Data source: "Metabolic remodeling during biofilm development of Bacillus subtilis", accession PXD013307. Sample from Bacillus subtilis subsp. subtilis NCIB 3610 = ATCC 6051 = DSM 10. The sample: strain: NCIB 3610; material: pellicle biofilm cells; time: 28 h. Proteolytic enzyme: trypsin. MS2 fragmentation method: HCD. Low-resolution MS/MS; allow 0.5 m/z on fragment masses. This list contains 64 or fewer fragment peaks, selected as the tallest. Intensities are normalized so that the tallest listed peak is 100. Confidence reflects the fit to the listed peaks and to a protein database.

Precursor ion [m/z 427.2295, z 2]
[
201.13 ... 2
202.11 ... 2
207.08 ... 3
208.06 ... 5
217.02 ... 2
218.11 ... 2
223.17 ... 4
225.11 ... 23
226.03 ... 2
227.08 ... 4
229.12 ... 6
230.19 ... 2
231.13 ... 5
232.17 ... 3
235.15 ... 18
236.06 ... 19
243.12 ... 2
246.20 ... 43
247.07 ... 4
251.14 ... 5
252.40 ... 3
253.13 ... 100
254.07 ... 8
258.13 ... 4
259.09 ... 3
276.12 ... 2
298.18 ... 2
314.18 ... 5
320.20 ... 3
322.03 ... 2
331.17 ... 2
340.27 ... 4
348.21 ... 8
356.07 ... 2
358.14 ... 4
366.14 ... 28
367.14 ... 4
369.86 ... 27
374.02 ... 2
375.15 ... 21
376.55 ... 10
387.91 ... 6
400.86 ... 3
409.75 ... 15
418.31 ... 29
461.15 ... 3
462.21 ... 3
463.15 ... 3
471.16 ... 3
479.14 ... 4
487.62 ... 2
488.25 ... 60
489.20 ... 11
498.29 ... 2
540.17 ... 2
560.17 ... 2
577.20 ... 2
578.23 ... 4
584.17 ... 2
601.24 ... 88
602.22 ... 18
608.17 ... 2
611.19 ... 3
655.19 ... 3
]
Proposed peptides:
1. DHLIEAR - confident, 99%
Calculated mass: 852.4454 Da | Error: -1.1 ppm | Cleavages seen: 5 of 6 | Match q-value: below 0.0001 | Order not fixed by the main ion series: A6-R7
Fragment ions: 246.20 (y2), 375.15 (y3), 488.25 (y4), 601.24 (y5), 369.86 (y6++), 253.13 (b2), 366.14 (b3), 479.14 (b4), 229.12 (y2-NH3), 358.14 (y3-NH3), 235.15 (b2-H2O), 348.21 (b3-H2O), 461.15 (b4-H2O), 225.11 (a2), 418.31 (precursor-H2O++), 367.14 (b3 iso1), 489.20 (y4 iso1), 602.22 (y5 iso1)